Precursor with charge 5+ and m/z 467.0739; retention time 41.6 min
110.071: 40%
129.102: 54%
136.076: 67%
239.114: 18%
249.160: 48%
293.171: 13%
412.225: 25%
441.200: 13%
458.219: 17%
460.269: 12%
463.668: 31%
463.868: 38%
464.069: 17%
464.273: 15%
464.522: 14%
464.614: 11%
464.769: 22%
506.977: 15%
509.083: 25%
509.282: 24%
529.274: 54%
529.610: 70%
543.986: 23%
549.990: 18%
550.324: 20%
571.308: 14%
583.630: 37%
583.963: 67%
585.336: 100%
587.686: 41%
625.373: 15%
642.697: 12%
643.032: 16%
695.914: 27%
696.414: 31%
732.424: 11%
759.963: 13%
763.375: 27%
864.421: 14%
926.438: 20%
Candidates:
- KAEEILEKGLKVREYELRK, high, 90%
PTMs: none | Molecular formula: C104H179N29O31 | Mass error: +0.4 ppm | Intensity explained: 39% | Cleavages seen: 5 of 18 | Source protein: Large ribosomal subunit protein uL5 (RPL11, P62913) | Neutral mass: 2330.333 Da
Interpreted peaks:
- immonium Y, 136.076
- y1-H2O, 129.102
- y14³⁺, 587.686
- precursor-NH3⁵⁺ M+1, 463.868
- precursor-NH3⁵⁺, 463.668
- y11²⁺ M+1, 696.414
- y11²⁺, 695.914
- y13³⁺ M+1, 550.324
- y13³⁺, 549.990
- precursor-NH3⁵⁺ M+2, 464.069
- b4, 458.219
- y15³⁺, 625.373
- y12³⁺, 506.977
- y11³⁺, 464.273
- b5, 571.308
- y12²⁺, 759.963
- b4-NH3, 441.200

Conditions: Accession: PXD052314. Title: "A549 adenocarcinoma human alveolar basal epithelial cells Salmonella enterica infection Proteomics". Species in the dataset: Escherichia coli and Homo sapiens. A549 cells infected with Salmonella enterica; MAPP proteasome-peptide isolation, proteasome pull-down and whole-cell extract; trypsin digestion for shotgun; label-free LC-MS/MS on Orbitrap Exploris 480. Sample conditions: strain: A549; material: cells. Was there a digestion step? No, the peptides were measured without protease treatment. Which instrument and fragmentation? Orbitrap Exploris 480 and HCD.